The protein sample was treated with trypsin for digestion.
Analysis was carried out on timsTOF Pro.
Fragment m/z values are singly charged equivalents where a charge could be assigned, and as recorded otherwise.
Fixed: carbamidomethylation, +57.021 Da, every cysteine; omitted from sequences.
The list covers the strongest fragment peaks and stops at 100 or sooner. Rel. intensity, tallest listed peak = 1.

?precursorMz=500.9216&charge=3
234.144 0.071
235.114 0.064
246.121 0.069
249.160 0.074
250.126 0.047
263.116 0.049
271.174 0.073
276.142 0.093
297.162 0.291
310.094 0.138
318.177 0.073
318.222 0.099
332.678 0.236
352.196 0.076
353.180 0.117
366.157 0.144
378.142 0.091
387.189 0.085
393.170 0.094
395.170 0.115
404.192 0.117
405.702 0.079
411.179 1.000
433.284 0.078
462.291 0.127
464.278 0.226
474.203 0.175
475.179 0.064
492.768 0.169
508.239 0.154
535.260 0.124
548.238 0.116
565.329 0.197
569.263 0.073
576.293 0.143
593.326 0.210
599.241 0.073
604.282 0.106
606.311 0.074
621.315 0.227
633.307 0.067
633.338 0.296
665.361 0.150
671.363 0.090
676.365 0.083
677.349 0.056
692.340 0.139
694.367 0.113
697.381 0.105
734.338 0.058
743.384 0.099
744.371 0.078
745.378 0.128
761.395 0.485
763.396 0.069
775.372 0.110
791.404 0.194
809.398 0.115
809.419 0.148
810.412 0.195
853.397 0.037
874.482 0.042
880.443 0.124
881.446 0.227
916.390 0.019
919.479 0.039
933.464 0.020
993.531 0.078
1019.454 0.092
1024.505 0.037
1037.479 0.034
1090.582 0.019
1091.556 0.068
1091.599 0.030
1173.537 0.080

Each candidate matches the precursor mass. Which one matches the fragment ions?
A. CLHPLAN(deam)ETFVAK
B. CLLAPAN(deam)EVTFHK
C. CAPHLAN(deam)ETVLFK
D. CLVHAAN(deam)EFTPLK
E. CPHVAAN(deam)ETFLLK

Answer: A
Matched b and y fragment ions: 12 for A, 0 for B, 1 for C, 0 for D and 0 for E.

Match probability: 0.99
Identified fragments: b3 (411.179), b5 (621.315), y4 (464.278), y5 (565.329), y7-H2O (791.404), b4 (508.239), y8 (880.443), b7 2+ (404.192), y7 (809.398), y6 (694.367), b3-H2O (393.170), b9-H2O (1019.454), y6-H2O (676.365), y9 (993.531), FVA internal (318.177), b11-H2O 2+ (633.307), y6-NH3 (677.349), b9 (1037.479), y10 (1090.582)